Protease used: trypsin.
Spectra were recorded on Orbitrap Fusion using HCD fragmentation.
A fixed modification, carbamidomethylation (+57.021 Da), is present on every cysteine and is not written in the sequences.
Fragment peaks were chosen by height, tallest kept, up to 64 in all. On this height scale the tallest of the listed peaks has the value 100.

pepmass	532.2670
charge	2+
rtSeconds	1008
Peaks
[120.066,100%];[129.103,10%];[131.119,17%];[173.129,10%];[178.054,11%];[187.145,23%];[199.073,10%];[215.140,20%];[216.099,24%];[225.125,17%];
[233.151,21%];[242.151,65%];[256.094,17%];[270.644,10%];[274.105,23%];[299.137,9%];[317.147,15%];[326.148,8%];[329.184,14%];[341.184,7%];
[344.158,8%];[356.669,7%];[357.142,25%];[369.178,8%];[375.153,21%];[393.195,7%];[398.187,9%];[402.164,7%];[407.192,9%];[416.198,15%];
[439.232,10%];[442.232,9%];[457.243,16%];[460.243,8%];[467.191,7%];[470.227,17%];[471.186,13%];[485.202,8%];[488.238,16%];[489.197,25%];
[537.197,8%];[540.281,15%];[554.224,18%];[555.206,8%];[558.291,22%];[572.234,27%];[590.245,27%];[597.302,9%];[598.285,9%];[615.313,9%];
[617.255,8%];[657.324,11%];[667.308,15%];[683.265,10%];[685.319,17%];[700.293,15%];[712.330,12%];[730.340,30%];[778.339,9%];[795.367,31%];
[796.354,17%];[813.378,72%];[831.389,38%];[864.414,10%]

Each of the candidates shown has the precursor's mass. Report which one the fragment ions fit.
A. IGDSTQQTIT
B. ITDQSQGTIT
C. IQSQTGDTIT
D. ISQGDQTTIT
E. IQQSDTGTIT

(C)

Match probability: 99%
Fragment matches: 120.066 [y1]; 215.140 [y2-H2O]; 216.099 [int. QS]; 225.125 [b2-NH3]; 233.151 [y2]; 242.151 [b2]; 256.094 [int. TGD-H2O]; 274.105 [int. TGD]; 299.137 [int. SQT-H2O]; 317.147 [int. SQT]; 326.148 [int. QSQ-H2O]; 329.184 [b3]; 344.158 [int. QSQ]; 375.153 [int. TGDT]; 402.164 [int. QTGD]; 439.232 [b4-H2O]; 457.243 [b4]; 488.238 [y5-H2O]; 540.281 [b5-H2O]; 558.291 [b5]; 597.302 [b6-H2O]; 598.285 [b6-NH3]; 615.313 [b6]; 712.330 [b7-H2O]; 730.340 [b7]; 813.378 [b8-H2O]; 831.389 [b8]